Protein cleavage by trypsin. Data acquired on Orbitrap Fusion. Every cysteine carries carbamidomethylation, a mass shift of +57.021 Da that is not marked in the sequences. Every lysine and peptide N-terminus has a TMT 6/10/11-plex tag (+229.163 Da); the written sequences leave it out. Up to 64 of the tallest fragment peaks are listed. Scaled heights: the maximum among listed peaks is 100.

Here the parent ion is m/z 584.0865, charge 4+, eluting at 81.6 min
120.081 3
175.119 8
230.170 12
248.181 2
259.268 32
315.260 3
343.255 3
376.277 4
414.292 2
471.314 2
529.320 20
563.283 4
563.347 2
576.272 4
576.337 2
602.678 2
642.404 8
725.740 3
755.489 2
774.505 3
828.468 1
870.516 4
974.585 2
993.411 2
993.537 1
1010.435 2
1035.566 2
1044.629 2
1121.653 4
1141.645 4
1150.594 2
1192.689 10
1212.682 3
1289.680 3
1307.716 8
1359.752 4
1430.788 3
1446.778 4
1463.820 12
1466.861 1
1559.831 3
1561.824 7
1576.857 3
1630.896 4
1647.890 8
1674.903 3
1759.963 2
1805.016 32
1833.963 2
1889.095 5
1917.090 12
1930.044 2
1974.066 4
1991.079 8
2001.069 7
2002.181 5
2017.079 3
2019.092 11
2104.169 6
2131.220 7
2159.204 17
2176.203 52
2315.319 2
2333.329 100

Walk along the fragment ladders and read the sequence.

The precursor ion at m/z 584.0865 carries charge 4+, so its neutral mass is 2332.317 Da.

y fragments, read from the C-terminus, starting with one water and one proton (19.018):
y1 175.119: +156.101 = R
y ion 774.505: +599.386 = a gap that this step does not resolve
y ion 974.585: +200.080 = a gap (could be A + E, in either order)
y ion 1121.653: +147.068 = F
y ion 1192.689: +71.036 = A
y ion 1307.716: +115.027 = D
y ion 1463.820: +156.104 = R
y ion 1805.016: +341.196 = a gap that this step does not resolve
y ion 1991.079: +186.063 = a gap (could be W, or A + D, or E + G, in either order)
The gap from the last y ion to the whole peptide (MH+) is 342.25, which corresponds to L/I with the terminal +229.16

The b-ion series, read from the N-terminus, with a start of 1.007 (one proton):
b1 343.255: +342.248 = L/I with the terminal +229.16
b2 414.292: +71.037 = A
b3 529.320: +115.028 = D
b4 642.404: +113.084 = L/I
b5 755.489: +113.085 = L/I
b6 870.516: +115.027 = D
b8 1141.645: +271.129 = a gap (could be D + R, in either order)
b9 1212.682: +71.037 = A
b10 1359.752: +147.070 = F
b11 1430.788: +71.036 = A
b12 1559.831: +129.043 = E
b13 1917.090: +357.259 = K(+229.16)
b15 2159.204: +242.114 = a gap (could be E + L/I, or N + Q, in either order)
The last b ion falls 156.11 short of MH+ minus water, which corresponds to R

Combined: LADLLDRDAFAEK[242.114 Da]R. These steps give only the mass of each gap. Any L could be I.

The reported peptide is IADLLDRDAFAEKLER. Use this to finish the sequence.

242.114 Da is LE, whose residues add up to 242.127.
The whole peptide comes to 2332.316 Da, against 2332.317 measured.

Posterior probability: 0.99
Ion assignments: 120.081 -> immonium F, 175.119 -> y1, 230.170 -> whole tag, 315.260 -> a1, 343.255 -> b1, 414.292 -> b2, 529.320 -> b3, 642.404 -> b4, 755.489 -> b5, 774.505 -> y4, 870.516 -> b6, 974.585 -> y6, 1121.653 -> y7, 1141.645 -> b8, 1192.689 -> y8, 1212.682 -> b9, 1307.716 -> y9, 1359.752 -> b10, 1430.788 -> b11, 1463.820 -> y10, 1559.831 -> b12, 1561.824 -> y11-NH3, 1674.903 -> y12-NH3, 1805.016 -> y13, 1889.095 -> a13, 1917.090 -> b13, 1974.066 -> y15-NH3, 1991.079 -> y15, 2131.220 -> a15, 2159.204 -> b15, 2333.329 -> prec